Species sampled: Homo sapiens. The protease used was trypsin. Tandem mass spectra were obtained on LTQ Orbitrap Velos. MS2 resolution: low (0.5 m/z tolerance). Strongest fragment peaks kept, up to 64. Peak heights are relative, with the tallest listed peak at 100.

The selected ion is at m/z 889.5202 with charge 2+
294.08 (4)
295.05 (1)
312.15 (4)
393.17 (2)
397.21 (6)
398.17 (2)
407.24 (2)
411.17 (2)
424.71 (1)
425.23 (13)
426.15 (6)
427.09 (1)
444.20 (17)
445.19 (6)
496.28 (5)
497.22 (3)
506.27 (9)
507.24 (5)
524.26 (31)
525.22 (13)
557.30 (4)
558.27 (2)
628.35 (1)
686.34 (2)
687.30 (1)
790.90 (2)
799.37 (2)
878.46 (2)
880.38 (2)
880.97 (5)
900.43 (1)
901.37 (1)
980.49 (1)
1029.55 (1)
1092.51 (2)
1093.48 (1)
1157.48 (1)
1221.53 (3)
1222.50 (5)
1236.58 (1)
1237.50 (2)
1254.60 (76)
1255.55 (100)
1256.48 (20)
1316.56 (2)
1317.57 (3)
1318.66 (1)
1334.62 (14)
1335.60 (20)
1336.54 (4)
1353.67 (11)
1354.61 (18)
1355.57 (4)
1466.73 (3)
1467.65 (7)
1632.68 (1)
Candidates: {"PTIIVPEQTIEIPSIK": "99%"}
Modifications: none
Monoisotopic mass: 1777.0237 Da
Precursor mass error: +1.2 ppm
Matched intensity: 58%
Bonds covered: 9 of 15
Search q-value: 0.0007
Protein: Apolipoprotein B-100 (APOB, P04114)
Protein positions: 3853-3868
Protein's organism: Homo sapiens
Precursor neutral mass: 1777.026 Da
Peptide ends: one end was not made by the enzyme
Residues whose order the peaks leave open: P1-T2, P6-Q8, P13-K16
Matched peaks: 1254.60 y11 | 524.26 b5 | 1335.60 y12-H2O | 444.20 y4 | 1334.62 b12 | 525.22 b5 iso1 | 425.23 b4 | 1353.67 y12 | 506.27 b5-H2O | 445.19 y4 iso1 | 397.21 a4 | 496.28 a5 | 557.30 y5 | 1336.54 y12-H2O iso1 | 312.15 b3 | 294.08 b3-H2O | 1221.53 b11 | 1317.57 b12-NH3 | 1466.73 y13 | 686.34 y6 | 790.90 y14 2+ | 880.38 precursor-H2O 2+ | 407.24 b4-H2O | 878.46 b8 | 799.37 y7 | 558.27 y5 iso1 | 1092.51 b10 | 687.30 y6 iso1 | 1318.66 b12-NH3 iso1 | 1236.58 y11-H2O